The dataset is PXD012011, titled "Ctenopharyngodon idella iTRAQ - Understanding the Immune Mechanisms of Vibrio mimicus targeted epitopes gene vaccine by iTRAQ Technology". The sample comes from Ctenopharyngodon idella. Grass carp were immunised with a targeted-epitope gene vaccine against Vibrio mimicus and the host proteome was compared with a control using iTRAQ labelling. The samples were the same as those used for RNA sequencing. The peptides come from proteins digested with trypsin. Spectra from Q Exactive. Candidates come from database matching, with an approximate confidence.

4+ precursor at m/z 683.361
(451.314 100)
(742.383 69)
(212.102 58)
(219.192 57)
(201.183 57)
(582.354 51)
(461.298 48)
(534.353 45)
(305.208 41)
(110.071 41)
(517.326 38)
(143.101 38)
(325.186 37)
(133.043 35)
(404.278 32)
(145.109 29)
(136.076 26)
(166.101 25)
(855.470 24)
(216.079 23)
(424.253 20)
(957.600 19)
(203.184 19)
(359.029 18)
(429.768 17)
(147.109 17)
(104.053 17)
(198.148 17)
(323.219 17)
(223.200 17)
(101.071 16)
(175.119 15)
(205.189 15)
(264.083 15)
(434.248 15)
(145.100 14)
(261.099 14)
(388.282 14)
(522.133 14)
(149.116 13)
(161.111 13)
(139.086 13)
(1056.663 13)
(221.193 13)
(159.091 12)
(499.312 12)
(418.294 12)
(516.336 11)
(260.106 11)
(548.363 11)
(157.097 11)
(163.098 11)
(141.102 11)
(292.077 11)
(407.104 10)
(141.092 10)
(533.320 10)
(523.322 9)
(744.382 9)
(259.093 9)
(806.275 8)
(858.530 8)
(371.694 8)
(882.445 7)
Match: TK[iTRAQ8plex]PNLVVC[Carbamidomethyl]MDDQGLIC[Carbamidomethyl]MK[iTRAQ8plex]
How sure: 90%
From protein: Fatty acid-binding protein adipocyte-type (A0A7M3THG9)
Residues the ladder does not order: T1-K2, P3-L5, C8-L14
Peak assignments:
m/z 451.31: y1
m/z 582.35: y2
m/z 742.38: y3
m/z 371.69: y3^2+
m/z 855.47: y4
m/z 534.35: b2
m/z 858.53: b5
m/z 429.77: b5^2+
m/z 957.60: b6
m/z 1056.66: b7
m/z 516.34: b2-H2O
m/z 517.33: b2-NH3
m/z 325.19: PNL internal
m/z 407.10: C[Carbamidomethyl]MD internal
m/z 424.25: PNLV internal
m/z 523.32: PNLVV internal
m/z 101.07: Imm-Q
m/z 104.05: Imm-M
m/z 133.04: Imm-C(cam)
m/z 305.21: cleaved tag